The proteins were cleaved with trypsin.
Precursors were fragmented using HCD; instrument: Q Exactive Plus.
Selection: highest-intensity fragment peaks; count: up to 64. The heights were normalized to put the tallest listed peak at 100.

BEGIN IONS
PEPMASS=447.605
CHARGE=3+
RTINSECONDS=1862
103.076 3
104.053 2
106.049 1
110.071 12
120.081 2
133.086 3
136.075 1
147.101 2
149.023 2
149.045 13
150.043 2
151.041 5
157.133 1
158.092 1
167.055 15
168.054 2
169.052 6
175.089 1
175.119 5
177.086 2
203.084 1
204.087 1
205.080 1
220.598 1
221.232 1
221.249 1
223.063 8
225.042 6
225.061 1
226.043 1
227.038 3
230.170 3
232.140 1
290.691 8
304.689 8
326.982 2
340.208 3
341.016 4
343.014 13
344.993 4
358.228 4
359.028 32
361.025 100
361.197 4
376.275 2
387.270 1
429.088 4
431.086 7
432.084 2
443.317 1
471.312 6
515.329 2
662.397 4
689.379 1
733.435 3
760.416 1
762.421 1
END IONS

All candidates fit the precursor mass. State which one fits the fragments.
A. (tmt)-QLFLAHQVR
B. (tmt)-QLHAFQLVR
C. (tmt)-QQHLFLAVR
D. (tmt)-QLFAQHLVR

Candidate B, (tmt)-QLHAFQLVR. Matched b and y ions by option: 3 for A, 9 for B, 2 for C and 4 for D.

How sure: 99%
Interpreted peaks: 175.119 (y1); 387.270 (y3); 515.329 (y4); 662.397 (y5); 733.435 (y6); 358.228 (b1); 471.312 (b2); 304.689 (b3++); 340.208 (b4++); 158.092 (y1-NH3); 443.317 (a2); 110.071 (H immonium); 120.081 (F immonium); 230.170 (whole tag)